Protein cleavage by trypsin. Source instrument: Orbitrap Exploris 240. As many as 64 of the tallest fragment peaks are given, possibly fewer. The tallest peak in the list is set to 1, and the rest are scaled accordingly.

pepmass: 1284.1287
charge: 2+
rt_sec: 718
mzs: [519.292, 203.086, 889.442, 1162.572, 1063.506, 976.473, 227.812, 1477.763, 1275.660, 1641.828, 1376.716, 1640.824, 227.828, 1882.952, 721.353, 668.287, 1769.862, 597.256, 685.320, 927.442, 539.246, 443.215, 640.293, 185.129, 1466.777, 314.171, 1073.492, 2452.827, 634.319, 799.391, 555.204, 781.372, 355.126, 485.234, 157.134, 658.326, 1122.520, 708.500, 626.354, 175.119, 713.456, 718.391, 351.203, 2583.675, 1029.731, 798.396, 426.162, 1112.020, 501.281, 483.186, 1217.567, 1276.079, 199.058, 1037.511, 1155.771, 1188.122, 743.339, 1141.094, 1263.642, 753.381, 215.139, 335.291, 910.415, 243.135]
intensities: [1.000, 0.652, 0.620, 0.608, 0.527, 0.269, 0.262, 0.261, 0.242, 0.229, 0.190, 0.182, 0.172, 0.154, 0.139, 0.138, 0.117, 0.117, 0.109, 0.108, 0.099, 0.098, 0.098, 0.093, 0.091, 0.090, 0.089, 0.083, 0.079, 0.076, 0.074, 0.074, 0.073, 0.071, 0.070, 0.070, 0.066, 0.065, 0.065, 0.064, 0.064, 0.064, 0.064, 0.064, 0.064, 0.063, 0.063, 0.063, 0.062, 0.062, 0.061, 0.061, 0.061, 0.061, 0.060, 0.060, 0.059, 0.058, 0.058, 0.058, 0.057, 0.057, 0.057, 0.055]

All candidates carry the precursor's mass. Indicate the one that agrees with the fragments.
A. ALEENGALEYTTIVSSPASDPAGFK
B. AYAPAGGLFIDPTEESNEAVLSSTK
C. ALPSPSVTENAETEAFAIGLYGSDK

Answer: A
For the b and y ions, the match counts are 20 for A, 0 for B and 1 for C.

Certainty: 0.99
Peak labels: a2 = 157.134; b2 = 185.129; internal TI = 215.139; internal LE = 243.135; b3 = 314.171; y3 = 351.203; b4 = 443.215; y5 = 519.292; b5-H2O = 539.246; b6-NH3 = 597.256; y6 = 634.319; b7-NH3 = 668.287; b7 = 685.320; y7 = 721.353; b8-NH3 = 781.372; b8 = 798.396; y9 = 889.442; b9-NH3 = 910.415; b9 = 927.442; y10 = 976.473; y11 = 1063.506; y12 = 1162.572; y13 = 1275.660; y14 = 1376.716; y15 = 1477.763; y16 = 1640.824; y16 isotope = 1641.828; y17 = 1769.862; y18 = 1882.952